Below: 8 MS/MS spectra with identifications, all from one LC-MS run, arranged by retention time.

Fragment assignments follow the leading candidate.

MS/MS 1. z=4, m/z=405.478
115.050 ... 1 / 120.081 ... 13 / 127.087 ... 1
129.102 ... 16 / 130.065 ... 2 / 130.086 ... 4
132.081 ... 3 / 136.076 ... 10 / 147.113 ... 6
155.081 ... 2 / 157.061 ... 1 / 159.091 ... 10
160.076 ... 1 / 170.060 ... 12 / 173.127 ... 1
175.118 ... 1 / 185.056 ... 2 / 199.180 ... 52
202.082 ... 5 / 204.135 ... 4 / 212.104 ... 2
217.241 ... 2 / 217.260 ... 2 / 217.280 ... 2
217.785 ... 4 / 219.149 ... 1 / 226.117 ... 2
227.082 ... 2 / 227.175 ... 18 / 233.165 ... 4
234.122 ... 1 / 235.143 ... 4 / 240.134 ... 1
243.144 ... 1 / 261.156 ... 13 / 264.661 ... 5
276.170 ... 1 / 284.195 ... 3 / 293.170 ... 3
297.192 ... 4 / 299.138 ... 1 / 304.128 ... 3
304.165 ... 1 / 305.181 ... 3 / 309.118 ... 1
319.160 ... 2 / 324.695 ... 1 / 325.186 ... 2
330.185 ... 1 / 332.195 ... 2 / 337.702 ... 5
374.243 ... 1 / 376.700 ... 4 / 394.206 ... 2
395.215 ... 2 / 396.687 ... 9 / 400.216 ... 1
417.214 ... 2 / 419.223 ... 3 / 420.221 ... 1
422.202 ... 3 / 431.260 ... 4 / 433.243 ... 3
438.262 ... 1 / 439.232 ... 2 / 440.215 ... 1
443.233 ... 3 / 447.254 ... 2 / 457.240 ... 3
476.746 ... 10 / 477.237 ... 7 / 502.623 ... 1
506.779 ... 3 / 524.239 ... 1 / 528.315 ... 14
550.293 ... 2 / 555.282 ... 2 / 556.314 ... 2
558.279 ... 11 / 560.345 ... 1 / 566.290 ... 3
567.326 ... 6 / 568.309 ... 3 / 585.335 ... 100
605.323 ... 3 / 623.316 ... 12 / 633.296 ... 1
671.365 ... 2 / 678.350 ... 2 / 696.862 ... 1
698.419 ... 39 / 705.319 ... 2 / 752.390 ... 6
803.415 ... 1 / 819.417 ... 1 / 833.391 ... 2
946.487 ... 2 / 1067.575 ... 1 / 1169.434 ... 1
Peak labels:
| m/z | ion |
|---|---|
| 147.113 | y1 +K |
| 204.135 | y2 +G |
| 319.160 | y3 +D |
| 447.254 | y4 +K |
| 560.345 | y5 +L |
| 803.415 | y7 +DQ |
| 696.862 | y12++ |
| 227.175 | b2 +IL |
| 129.102 | y1-H2O |
| 130.086 | y1-NH3 |
| 671.365 | y6-NH3 |
| 566.290 | y10-H2O++ |
| 457.240 | b8-H2O++ |
| 199.180 | a2 |
| 443.233 | internal SRAQ |
| 120.081 | imm F |
Candidate: ILSRAQFDQLKDGK, secure, 99%
Likely co-fragmented peptide: ILGPGLNK, 2+, precursor 406.26. Ions: y2 261.156, b3 284.195, y4 431.260, y5 528.315, y6 585.335, y7 698.419

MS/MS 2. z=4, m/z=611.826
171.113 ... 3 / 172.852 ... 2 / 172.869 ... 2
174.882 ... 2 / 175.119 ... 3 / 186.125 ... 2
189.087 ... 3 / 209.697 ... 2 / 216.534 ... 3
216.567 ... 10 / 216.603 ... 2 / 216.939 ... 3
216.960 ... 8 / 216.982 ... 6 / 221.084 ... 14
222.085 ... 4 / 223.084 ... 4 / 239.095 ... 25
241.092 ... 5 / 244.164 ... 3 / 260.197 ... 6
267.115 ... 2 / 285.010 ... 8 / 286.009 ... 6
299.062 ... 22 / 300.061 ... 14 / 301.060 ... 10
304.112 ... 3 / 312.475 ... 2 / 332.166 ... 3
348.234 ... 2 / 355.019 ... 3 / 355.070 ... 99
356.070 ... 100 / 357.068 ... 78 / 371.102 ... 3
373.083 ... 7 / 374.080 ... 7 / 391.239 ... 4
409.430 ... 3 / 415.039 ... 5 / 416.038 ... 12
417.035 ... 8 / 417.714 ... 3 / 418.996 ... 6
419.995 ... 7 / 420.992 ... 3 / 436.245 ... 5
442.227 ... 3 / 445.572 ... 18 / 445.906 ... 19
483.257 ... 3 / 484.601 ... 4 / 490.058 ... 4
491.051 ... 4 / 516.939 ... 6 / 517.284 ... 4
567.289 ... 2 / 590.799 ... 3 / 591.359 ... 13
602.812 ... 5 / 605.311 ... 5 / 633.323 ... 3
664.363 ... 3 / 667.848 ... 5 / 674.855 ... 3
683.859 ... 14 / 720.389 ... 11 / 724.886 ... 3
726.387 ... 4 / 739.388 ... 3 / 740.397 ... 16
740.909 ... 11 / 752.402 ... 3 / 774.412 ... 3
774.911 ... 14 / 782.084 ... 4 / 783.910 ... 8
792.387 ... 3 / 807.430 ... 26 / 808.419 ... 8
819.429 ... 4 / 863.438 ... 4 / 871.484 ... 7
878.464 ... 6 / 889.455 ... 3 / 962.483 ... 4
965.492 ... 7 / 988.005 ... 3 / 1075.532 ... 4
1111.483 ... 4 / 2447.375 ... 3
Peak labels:
| m/z | ion |
|---|---|
| 260.197 | y2 +LK |
| 391.239 | y3 +M |
| 591.359 | y5 +SL |
| 720.389 | y6 +E |
| 807.430 | y7 +S |
| 878.464 | y8 +A |
| 965.492 | y9 +S |
| 483.257 | y9++ |
| 683.859 | b13++ |
| 740.397 | b14++ +L |
| 783.910 | b15++ +S |
| 819.429 | b16++ +A |
| 752.402 | b7-NH3 |
| 674.855 | b13-H2O++ |
| 774.911 | b15-H2O++ |
| 962.483 | b19-NH3++ |
| 171.113 | a2 |
Candidate: TPADQKKPRGTEGLSASESLMLK, probable, 90%

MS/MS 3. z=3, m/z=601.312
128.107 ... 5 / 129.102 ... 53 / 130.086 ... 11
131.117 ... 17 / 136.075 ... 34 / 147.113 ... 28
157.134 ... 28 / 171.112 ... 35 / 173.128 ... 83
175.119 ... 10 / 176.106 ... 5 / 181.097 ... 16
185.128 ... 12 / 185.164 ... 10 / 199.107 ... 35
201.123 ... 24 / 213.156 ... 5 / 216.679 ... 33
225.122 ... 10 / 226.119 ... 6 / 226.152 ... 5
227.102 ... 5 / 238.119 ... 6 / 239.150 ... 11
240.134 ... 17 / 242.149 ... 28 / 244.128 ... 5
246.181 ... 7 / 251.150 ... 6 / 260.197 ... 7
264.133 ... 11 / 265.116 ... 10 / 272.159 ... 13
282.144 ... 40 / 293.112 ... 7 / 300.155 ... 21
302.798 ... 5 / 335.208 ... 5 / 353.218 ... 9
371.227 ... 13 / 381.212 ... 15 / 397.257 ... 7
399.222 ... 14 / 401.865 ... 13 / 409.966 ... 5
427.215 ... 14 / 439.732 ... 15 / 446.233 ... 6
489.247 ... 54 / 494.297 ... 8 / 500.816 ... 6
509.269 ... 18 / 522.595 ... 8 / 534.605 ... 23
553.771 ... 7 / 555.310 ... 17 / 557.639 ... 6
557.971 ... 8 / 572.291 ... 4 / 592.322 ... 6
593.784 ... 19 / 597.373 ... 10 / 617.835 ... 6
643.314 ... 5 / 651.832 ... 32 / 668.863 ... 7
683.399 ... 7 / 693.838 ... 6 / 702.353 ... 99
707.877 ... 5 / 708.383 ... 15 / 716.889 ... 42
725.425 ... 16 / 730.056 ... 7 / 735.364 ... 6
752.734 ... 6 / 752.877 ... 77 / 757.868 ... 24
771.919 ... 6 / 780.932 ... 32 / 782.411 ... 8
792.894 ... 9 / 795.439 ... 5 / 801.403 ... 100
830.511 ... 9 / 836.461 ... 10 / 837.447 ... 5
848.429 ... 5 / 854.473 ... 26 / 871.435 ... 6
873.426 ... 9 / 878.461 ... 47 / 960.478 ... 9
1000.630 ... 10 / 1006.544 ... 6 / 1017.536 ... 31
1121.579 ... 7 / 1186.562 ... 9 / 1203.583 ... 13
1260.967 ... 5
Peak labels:
| m/z | ion |
|---|---|
| 175.119 | y1 +R |
| 489.247 | y8++ |
| 553.771 | y9++ +E |
| 1203.583 | y10 +P |
| 651.832 | y11++ +V |
| 702.353 | y12++ +T |
| 752.877 | y13++ +T |
| 801.403 | y14++ +P |
| 534.605 | y14+++ |
| 201.123 | b2 +SL |
| 399.222 | b4 +PT |
| 873.426 | y7-NH3 |
| 1186.562 | y10-NH3 |
| 593.784 | y10-NH3++ |
| 643.314 | y11-NH3++ |
| 693.838 | y12-NH3++ |
| 792.894 | y14-NH3++ |
| 381.212 | b4-H2O |
| 173.128 | a2 |
| 371.227 | a4 |
| 282.144 | internal PTT-H2O |
| 300.155 | internal PTT |
| 427.215 | internal TVPE |
| 136.075 | imm Y |
Candidate: SLPTTVPESPNYRNAR, secure, 99%

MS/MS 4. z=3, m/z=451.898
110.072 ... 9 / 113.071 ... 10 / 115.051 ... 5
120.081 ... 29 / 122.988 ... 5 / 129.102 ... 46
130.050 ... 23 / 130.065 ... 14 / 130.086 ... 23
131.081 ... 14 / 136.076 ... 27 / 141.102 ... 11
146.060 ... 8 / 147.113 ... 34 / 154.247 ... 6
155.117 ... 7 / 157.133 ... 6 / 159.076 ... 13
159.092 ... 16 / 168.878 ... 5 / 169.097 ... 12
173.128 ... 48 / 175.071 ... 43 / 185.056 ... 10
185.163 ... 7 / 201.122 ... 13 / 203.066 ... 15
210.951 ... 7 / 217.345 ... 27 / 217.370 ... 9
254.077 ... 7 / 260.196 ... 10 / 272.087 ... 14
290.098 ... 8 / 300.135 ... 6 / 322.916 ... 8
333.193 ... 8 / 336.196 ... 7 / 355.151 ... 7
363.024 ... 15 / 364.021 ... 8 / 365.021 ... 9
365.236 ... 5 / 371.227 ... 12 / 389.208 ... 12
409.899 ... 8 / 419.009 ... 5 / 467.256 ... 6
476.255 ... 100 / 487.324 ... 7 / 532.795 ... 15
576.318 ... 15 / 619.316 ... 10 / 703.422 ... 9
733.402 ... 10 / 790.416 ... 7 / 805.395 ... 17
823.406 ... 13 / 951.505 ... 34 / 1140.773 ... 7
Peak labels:
| m/z | ion |
|---|---|
| 147.113 | y1 +K |
| 333.193 | y2 +W |
| 951.505 | y7 |
| 476.255 | y7++ |
| 532.795 | y8++ +L |
| 576.318 | y9++ +S |
| 203.066 | b2 +DS |
| 290.098 | b3 +S |
| 129.102 | y1-H2O |
| 130.086 | y1-NH3 |
| 467.256 | y7-H2O++ |
| 185.056 | b2-H2O |
| 272.087 | b3-H2O |
| 175.071 | a2 |
| 173.128 | internal SL-CO |
| 201.122 | internal SL |
| 619.316 | internal PTRTY |
| 805.395 | internal PTRTYW |
| 136.076 | imm Y |
| 159.092 | imm W |
Candidate: DSSLPTRTYWK, secure, 99%

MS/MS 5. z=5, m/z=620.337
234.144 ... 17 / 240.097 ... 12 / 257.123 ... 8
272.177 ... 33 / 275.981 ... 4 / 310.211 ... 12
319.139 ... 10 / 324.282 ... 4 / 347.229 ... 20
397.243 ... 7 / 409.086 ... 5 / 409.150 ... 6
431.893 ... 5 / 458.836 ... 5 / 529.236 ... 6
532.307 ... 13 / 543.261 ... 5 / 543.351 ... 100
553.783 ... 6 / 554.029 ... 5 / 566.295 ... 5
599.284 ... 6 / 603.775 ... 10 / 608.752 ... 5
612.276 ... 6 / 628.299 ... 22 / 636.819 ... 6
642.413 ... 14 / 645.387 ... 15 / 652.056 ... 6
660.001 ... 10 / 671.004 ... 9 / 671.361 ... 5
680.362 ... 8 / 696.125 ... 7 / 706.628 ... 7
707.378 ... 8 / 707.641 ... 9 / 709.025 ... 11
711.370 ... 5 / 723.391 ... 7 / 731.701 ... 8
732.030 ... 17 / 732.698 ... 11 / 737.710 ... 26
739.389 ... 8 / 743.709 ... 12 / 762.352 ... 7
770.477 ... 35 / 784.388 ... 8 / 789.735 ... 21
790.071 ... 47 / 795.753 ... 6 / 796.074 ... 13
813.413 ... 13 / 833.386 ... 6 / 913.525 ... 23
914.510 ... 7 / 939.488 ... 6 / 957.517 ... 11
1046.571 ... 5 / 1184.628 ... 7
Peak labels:
| m/z | ion |
|---|---|
| 234.144 | y2 +SK |
| 347.229 | y3 +L |
| 543.351 | y5 +PV |
| 272.177 | y5++ |
| 642.413 | y6 +V |
| 770.477 | y8 +GA |
| 913.525 | y18++ |
| 652.056 | y19+++ +K |
| 257.123 | b2 +QQ |
| 636.819 | b11++ |
| 743.709 | b20+++ |
| 795.753 | b22+++ +VG |
| 240.097 | b2-NH3 |
| 628.299 | b11-NH3++ |
| 939.488 | b17-H2O++ |
| 310.211 | internal PVL |
| 397.243 | internal PVLS |
Candidate: QQQQQHASHAKPSSRPVVFSVGAVPVLSK, probable, 90%

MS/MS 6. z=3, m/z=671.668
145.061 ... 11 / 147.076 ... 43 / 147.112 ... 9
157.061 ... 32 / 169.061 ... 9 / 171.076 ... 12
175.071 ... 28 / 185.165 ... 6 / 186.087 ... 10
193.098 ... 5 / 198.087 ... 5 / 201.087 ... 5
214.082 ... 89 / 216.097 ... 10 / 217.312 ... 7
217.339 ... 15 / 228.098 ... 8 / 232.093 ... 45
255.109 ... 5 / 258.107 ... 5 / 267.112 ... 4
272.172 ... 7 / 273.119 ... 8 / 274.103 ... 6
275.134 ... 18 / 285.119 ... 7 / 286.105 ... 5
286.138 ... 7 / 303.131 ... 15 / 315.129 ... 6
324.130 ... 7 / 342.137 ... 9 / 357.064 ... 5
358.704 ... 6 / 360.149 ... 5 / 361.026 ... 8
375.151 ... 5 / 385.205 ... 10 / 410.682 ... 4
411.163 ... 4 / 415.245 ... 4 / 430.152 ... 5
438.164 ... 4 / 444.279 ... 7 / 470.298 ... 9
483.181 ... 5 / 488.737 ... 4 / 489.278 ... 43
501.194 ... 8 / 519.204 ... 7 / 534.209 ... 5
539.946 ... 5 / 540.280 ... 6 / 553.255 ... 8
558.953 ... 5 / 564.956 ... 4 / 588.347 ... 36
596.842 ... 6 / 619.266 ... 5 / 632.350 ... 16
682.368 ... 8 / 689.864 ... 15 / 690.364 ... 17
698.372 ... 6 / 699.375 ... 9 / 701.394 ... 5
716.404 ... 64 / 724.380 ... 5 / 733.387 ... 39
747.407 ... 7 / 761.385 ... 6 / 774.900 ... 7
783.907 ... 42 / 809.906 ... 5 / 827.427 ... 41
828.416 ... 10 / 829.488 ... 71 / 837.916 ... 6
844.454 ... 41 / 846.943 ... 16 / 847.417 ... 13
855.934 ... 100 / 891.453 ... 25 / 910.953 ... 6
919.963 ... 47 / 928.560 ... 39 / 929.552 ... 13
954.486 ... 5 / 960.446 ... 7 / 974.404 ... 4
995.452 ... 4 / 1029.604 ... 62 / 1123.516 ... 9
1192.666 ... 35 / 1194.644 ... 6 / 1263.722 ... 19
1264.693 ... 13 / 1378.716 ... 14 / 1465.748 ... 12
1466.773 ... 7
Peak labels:
| m/z | ion |
|---|---|
| 147.112 | y1 +K |
| 489.278 | y4 +GRE |
| 588.347 | y5 +V |
| 716.404 | y6 +Q |
| 358.704 | y6++ |
| 829.488 | y7 +I |
| 415.245 | y7++ |
| 928.560 | y8 +V |
| 1029.604 | y9 +T |
| 1192.666 | y10 +Y |
| 596.842 | y10++ |
| 1263.722 | y11 +A |
| 632.350 | y11++ |
| 1378.716 | y12 +D |
| 689.864 | y12++ |
| 1465.748 | y13 +S |
| 733.387 | y13++ |
| 783.907 | y14++ +T |
| 827.427 | y15++ +S |
| 855.934 | y16++ +G |
| 891.453 | y17++ +A |
| 919.963 | y18++ +G |
| 175.071 | b2 +SS |
| 232.093 | b3 +G |
| 303.131 | b4 +A |
| 360.149 | b5 +G |
| 699.375 | y6-NH3 |
| 724.380 | y13-H2O++ |
| 774.900 | y14-H2O++ |
| 846.943 | y16-H2O++ |
| 847.417 | y16-NH3++ |
| 910.953 | y18-H2O++ |
| 954.486 | y19-H2O++ |
| 157.061 | b2-H2O |
| 214.082 | b3-H2O |
| 285.119 | b4-H2O |
| 342.137 | b5-H2O |
| 147.076 | a2 |
| 275.134 | a4 |
| 145.061 | internal SG |
| 186.087 | internal GAG |
| 198.087 | internal SGA-H2O |
| 216.097 | internal SGA |
| 273.119 | internal SGAG |
| 274.103 | internal SDA |
| 375.151 | internal TSDA |
| 690.364 | y12++ 13C |
Candidate: SSGAGSTSDAYTVIQVGREK, secure, 99%

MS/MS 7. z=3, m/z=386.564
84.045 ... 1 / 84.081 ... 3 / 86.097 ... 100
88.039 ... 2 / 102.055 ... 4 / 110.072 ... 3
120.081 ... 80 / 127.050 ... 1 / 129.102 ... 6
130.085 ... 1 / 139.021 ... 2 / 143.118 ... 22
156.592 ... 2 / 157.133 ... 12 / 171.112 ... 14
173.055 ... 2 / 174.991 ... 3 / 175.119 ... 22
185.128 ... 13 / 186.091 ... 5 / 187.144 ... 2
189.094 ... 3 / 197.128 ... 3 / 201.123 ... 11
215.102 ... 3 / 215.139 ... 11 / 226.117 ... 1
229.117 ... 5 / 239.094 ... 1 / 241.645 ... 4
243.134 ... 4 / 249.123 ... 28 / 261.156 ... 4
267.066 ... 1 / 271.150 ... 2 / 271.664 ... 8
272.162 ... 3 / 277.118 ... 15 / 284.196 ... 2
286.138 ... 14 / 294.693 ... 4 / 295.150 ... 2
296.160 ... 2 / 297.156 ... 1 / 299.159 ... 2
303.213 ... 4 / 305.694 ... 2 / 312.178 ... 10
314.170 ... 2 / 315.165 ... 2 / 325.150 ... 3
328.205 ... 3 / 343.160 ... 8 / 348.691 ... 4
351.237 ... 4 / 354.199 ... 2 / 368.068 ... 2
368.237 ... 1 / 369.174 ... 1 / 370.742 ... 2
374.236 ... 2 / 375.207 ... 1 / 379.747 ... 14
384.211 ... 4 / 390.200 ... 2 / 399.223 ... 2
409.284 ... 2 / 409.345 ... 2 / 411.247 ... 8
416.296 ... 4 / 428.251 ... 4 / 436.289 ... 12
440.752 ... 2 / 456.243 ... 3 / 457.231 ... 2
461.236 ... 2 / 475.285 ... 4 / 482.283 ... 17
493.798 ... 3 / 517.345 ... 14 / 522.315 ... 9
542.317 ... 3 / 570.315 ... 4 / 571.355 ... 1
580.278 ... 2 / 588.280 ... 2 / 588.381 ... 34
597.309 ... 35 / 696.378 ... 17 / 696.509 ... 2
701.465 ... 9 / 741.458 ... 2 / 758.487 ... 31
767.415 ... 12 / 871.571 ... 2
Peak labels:
| m/z | ion |
|---|---|
| 261.156 | y2 +NK |
| 374.236 | y3 +L |
| 475.285 | y4 +T |
| 588.381 | y5 +I |
| 294.693 | y5++ |
| 701.465 | y6 +L |
| 351.237 | y6++ |
| 522.315 | y8++ +RW |
| 271.150 | b3 +GGR |
| 457.231 | b4 +W |
| 229.117 | b4++ |
| 570.315 | b5 +L |
| 129.102 | y1-H2O |
| 130.085 | y1-NH3 |
| 571.355 | y5-NH3 |
| 542.317 | y9-NH3++ |
| 767.415 | b7-NH3 |
| 384.211 | b7-NH3++ |
| 440.752 | b8-NH3++ |
| 84.081 | imm K-NH3 |
| 86.097 | imm L/I |
Candidate: GGRWLITLNK, secure, 99%
Likely co-fragmented peptide: FELAVDAVHR, 3+, precursor 386.21. Ions: y1 175.119, b2 277.118, y2 312.178, b3 390.200, y3 411.247, b4 461.236, y4 482.283, y5 597.309, y6 696.378

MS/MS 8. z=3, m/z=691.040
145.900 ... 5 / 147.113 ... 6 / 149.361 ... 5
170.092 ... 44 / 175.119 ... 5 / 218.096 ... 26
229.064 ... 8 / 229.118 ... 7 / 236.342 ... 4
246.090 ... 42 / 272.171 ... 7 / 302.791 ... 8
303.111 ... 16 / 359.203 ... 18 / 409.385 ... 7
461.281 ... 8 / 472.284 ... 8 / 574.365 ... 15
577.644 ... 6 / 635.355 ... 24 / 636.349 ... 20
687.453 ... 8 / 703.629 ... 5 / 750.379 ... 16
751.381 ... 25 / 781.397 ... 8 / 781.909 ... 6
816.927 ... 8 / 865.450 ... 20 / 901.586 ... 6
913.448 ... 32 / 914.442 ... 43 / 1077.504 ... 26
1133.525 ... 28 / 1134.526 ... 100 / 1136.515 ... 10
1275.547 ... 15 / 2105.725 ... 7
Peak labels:
| m/z | ion |
|---|---|
| 175.119 | y1 +R |
| 461.281 | y4 +TGK |
| 574.365 | y5 +I |
| 687.453 | y6 +I |
| 901.586 | y8 +TI |
| 781.397 | y14++ |
| 816.927 | y15++ +A |
| 865.450 | y16++ +P |
| 229.118 | b2 +ID |
Candidate: IDLPAENSNSETIIITGKR, probable, 90%
Likely co-fragmented peptide: NMGYYDYISPR, 2+, precursor 689.81. Ions: b2 246.090, y2 272.171, b3 303.111, y3 359.203, y4 472.284, y6 750.379, y9 1133.525

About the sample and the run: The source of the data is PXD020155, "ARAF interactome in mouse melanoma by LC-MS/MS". The sample is from Mus musculus. The proteins underwent trypsin digestion. Recorded with HCD fragmentation (instrument: Q Exactive HF-X).